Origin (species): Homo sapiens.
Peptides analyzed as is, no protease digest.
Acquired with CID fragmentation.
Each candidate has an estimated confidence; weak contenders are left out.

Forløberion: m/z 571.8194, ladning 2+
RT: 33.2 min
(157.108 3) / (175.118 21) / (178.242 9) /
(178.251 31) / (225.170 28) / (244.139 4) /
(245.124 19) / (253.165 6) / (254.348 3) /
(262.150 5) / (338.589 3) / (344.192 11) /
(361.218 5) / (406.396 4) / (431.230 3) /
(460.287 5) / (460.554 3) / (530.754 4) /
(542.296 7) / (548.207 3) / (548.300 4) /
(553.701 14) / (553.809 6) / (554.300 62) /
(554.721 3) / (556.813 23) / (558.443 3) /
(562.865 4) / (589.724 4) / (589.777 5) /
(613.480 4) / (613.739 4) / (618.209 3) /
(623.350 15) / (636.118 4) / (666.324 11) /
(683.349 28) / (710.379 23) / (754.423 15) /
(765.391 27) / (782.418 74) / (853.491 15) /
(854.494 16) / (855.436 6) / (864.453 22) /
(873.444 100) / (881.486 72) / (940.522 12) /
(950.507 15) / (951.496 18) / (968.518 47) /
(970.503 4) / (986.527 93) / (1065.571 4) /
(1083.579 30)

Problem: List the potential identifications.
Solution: RIYSYVVSR
ID confidence: 99%

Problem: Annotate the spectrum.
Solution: 175.118 = y1, 262.150 = y2, 361.218 = y3, 460.287 = y4, 623.350 = y5, 710.379 = y6, 873.444 = y7, 986.527 = y8, 683.349 = b5, 782.418 = b6, 881.486 = b7, 968.518 = b8, 157.108 = y1-H2O, 244.139 = y2-H2O, 245.124 = y2-NH3, 344.192 = y3-NH3, 855.436 = y7-H2O, 253.165 = b2-NH3, 666.324 = b5-NH3, 765.391 = b6-NH3, 864.453 = b7-NH3, 950.507 = b8-H2O, 951.496 = b8-NH3, 754.423 = a6, 853.491 = a7, 940.522 = a8, 854.494 = a7 13C

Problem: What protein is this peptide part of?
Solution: FAS-associated factor 2 (FAF2, Q96CS3), residues 77 to 85.

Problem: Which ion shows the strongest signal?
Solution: The ion y7 accounts for m/z 873.444: the last 7 residues (YSYVVSR), charge 1+.

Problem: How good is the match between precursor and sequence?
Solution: Taking 571.8195 as the calculated m/z, the error equals -0.1 ppm.

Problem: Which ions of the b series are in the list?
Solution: b5, b6, b7 and b8.